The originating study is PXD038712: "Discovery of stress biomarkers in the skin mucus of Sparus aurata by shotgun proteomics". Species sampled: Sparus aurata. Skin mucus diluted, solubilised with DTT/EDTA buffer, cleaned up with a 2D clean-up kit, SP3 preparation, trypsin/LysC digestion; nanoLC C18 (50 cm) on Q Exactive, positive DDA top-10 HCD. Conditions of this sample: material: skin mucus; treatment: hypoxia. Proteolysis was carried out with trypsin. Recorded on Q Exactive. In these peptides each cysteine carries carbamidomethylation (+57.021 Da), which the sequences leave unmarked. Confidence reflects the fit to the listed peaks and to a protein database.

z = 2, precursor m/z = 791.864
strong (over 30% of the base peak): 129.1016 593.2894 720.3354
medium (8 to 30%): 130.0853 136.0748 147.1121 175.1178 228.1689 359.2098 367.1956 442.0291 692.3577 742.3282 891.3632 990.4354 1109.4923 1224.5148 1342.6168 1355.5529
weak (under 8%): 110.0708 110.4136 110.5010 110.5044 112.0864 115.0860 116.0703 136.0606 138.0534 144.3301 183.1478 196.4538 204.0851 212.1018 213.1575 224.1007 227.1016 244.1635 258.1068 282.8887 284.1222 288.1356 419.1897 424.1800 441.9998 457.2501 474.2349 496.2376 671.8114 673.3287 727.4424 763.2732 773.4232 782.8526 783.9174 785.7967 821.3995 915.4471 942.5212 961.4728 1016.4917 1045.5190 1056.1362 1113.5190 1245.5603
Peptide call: VKMDCQEVPEGYK
Conf.: confident
Chemical formula: C67H107N17O23S2
Bond coverage: 10 of 12
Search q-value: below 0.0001
Protein: Filamin B (FLNB, A0A671XTP3)
Residues: 2445-2457
Species: Sparus aurata
Measured neutral mass: 1581.713 Da
Stretches of unproven order: C5-Q6, G11-Y12
Annotated peaks:
129.1016  y1-H2O
593.2894  y5
1355.5529  y11
147.1121  y1
742.3282  y12++
990.4354  b8
228.1689  b2
692.3577  y6
367.1956  y3
136.0748  imm. Y
1109.4923  y9
130.0853  y1-NH3
359.2098  b3
1224.5148  y10
891.3632  b7
284.1222  internal-PEG
782.8526  parent-H2O++
821.3995  y7
474.2349  b4
496.2376  y4
227.1016  internal-PE
258.1068  internal-QE